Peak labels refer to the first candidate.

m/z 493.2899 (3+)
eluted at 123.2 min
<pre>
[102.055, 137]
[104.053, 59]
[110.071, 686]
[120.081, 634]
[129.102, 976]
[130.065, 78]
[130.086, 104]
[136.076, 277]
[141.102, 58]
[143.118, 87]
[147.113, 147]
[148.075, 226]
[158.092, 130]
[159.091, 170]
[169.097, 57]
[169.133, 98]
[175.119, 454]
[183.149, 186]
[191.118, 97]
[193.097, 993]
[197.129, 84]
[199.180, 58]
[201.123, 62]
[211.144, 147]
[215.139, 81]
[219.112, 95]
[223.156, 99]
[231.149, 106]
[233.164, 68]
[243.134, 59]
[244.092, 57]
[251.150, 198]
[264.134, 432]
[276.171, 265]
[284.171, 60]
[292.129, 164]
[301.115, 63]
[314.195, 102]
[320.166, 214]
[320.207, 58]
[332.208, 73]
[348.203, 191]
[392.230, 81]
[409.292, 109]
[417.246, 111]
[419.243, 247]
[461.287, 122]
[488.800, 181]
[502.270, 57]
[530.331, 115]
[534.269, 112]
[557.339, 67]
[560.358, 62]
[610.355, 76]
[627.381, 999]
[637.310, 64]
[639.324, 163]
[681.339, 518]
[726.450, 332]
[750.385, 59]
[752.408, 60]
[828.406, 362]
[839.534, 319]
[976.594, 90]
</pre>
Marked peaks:
| m/z | ion |
|---|---|
| 627.381 | y5 |
| 193.097 | a1 |
| 110.071 | immonium H |
| 175.119 | y1 |
| 264.134 | a2 |
| 726.450 | y6 |
| 839.534 | y7 |
| 136.076 | immonium Y |
| 419.243 | int APLH |
| 320.166 | b5++ |
| 251.150 | int LH |
| 348.203 | int PLH |
| 183.149 | int PL-CO |
| 488.800 | y8++ |
| 292.129 | b2 |
| 639.324 | b5 |
| 211.144 | int PL |
| 102.055 | immonium E |
| 158.092 | y1-NH3 |
| 461.287 | int PLHL |
| 530.331 | y4 |
| 417.246 | y3 |
| 314.195 | y5++ |
| 223.156 | int LH-CO |
| 169.133 | int VP-CO |
| 976.594 | y8 |
| 197.129 | int VP |
| 215.139 | int IE-CO |
| 610.355 | y5-NH3 |
| 560.358 | int PLHLV |
| 752.408 | b6 |
| 243.134 | int IE |
| 141.102 | int AP-CO |
| 169.097 | int AP |
| 502.270 | b4 |
Peptide call: (cam)-YAPLHLVPLIER 70%; other 30%

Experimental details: The analysed material came from Mus musculus. Experimental condition: genotype: wild type. Enzymatic digestion was performed using trypsin. These are HCD spectra acquired on Q Exactive Plus.